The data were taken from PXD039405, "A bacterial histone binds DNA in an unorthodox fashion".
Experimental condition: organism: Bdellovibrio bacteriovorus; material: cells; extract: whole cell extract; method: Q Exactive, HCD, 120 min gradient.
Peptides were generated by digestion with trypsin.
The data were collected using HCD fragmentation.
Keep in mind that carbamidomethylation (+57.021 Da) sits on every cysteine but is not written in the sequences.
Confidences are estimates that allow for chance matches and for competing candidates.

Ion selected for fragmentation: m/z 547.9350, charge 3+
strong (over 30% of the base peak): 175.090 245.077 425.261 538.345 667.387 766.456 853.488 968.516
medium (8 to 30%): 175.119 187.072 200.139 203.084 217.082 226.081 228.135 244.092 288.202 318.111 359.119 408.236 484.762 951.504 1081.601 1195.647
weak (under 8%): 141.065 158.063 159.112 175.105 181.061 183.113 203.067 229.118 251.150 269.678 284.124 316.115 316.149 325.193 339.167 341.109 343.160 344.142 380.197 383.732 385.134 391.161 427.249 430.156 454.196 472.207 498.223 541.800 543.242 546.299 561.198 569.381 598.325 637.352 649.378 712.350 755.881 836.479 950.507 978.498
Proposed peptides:
1. MADENLDSVEIHLR 99%
Modified residues: none; Calculated monoisotopic mass: 1640.7828 Da; Intensity explained: 90%; Source protein: HAMP domain-containing protein (B9G79_04280, A0A1Z3N5S8); Protein positions: 111-124; Neutral mass: 1640.783 Da
Identified fragments: 175.090 = a2 | 175.119 = y1 | 187.072 = internal AD | 200.139 = internal NL-28 | 203.067 = internal DS | 203.084 = b2 | 217.082 = internal DE-28 | 226.081 = internal EN-18 | 228.135 = internal NL | 229.118 = internal LD | 244.092 = internal EN | 245.077 = internal DE | 251.150 = internal IH | 269.678 = y4^2+ | 288.202 = y2 | 316.115 = internal ADE | 316.149 = internal LDS | 318.111 = b3 | 325.193 = y5-18^2+ | 341.109 = internal DEN-18 | 343.160 = internal NLD | 359.119 = internal DEN | 383.732 = y6^2+ | 408.236 = y3-17 | 425.261 = y3 | 427.249 = y7^2+ | 430.156 = internal ADEN | 472.207 = internal DENL | 484.762 = y8^2+ | 538.345 = y4 | 561.198 = b5 | 598.325 = y10^2+ | 649.378 = y5-18 | 667.387 = y5 | 755.881 = y13^2+ | 766.456 = y6 | 853.488 = y7 | 950.507 = y8-18 | 968.516 = y8 | 1081.601 = y9 | 1195.647 = y10